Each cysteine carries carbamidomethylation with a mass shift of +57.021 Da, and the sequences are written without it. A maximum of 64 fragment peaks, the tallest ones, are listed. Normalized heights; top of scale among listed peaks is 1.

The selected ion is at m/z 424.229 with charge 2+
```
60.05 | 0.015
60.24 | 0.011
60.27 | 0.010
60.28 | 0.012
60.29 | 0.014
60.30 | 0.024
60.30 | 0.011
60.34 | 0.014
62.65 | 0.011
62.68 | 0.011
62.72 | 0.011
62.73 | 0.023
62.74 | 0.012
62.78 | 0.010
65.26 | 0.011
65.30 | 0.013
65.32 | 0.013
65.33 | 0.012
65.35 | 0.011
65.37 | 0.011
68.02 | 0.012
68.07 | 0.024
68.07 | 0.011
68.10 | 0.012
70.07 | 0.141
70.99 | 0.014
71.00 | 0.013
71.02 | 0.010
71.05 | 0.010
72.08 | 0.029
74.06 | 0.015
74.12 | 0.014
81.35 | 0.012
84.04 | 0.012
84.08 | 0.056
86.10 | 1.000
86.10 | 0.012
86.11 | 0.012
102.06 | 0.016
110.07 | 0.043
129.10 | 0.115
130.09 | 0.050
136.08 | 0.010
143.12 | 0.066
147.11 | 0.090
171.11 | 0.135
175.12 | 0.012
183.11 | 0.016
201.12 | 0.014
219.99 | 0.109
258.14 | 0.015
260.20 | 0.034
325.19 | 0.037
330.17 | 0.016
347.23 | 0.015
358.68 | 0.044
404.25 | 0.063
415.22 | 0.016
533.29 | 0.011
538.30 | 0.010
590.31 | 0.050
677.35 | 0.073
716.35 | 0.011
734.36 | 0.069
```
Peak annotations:
147.11,y1 +K
260.20,y2 +L
347.23,y3 +S
404.25,y4 +G
533.29,y5 +E
590.31,y6 +G
677.35,y7 +S
734.36,y8 +G
171.11,b2 +LG
258.14,b3 +S
129.10,y1-H2O
130.09,y1-NH3
330.17,y7-H2O++
716.35,y8-H2O
358.68,y8-H2O++
143.12,a2
415.22,precursor-H2O++
183.11,int. SL-H2O
201.12,int. SL
60.05,S immonium
84.04,E-H2O immonium
84.08,K-NH3 immonium
86.10,L/I immonium
102.06,E immonium
Possible identities:
1. LGSGEGSLK (prob. 0.99)
Mods: none; Matched intensity: 71%; Cleavages seen: 8 of 8; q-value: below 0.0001; Organism: Drosophila melanogaster; Neutral mass: 846.443 Da; Order not shown by the fragments: none

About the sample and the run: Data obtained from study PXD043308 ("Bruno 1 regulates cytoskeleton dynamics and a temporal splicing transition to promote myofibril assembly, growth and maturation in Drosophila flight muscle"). Biological source: Drosophila melanogaster. Experimental condition: material: flight muscle. The protein sample was treated with trypsin for digestion. Fragmentation was carried out by HCD, with Q Exactive HF as the instrument.